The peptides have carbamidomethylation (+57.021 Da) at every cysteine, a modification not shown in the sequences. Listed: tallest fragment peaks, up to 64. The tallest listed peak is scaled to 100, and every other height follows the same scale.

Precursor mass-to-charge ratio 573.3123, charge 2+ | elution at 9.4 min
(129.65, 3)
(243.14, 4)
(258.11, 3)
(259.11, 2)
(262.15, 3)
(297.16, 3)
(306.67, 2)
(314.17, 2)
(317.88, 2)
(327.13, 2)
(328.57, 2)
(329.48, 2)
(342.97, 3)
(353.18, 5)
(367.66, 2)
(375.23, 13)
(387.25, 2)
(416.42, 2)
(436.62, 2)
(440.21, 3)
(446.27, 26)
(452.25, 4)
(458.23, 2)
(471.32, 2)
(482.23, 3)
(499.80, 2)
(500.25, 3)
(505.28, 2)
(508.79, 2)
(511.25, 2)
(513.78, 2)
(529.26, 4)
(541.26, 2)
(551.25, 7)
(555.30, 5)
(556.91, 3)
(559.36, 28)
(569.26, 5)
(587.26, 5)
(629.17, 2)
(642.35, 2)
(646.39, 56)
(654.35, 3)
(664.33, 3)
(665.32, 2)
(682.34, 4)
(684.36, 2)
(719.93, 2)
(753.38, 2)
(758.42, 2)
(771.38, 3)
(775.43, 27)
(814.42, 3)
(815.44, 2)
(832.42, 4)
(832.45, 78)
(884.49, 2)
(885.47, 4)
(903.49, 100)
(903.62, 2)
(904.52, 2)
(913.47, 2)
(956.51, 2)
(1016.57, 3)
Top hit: LEAQIESLSR
Est. probability: 80%
Measured neutral mass: 1144.610 Da
Assigned peaks: 262.15 -> y2; 314.17 -> b3; 375.23 -> y3; 452.25 -> y8++; 684.36 -> b6; 753.38 -> b7-H2O; 771.38 -> b7; 832.45 -> y7; 884.49 -> b8; 885.47 -> y8-H2O; 903.49 -> y8

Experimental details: The biological source of the sample is Homo sapiens. For digestion, trypsin was used. Fragmentation by CID; spectra measured on timsTOF Pro.